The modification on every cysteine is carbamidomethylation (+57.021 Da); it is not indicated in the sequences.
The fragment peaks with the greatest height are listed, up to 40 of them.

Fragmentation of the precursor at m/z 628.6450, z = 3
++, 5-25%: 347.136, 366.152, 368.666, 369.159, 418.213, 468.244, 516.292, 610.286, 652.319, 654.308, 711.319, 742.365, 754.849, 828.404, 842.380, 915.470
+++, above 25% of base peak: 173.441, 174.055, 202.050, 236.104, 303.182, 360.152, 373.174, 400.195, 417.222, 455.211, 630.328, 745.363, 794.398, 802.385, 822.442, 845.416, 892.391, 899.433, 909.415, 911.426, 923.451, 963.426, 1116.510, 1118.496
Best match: YKGTTTLGVAM[Oxidation]NYSYAK [fairly high]
Elemental formula: C84H130N20O27S | Calculated monoisotopic mass: 1882.9135 Da | Precursor error: -0.2 ppm | Matched intensity: 17% | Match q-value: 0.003 | Measured neutral mass: 1882.913 Da | Order not fixed by the main ion series: Y1-T6, L7-G8, N12-Y13, S14-K17
Assignments: 468.244 y4; 745.363 y6; 373.174 y6 2+; 892.391 y7; 963.426 y8; 652.319 b6; 822.442 b8; 899.433 y8-CH4SO

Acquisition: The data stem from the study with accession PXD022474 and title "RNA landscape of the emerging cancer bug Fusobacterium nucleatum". Taxon: Fusobacterium nucleatum subsp. nucleatum ATCC 23726. Experimental condition: strain: ATCC 23726. The sample was digested using trypsin. MS2 spectra: HCD, acquired on Orbitrap Fusion.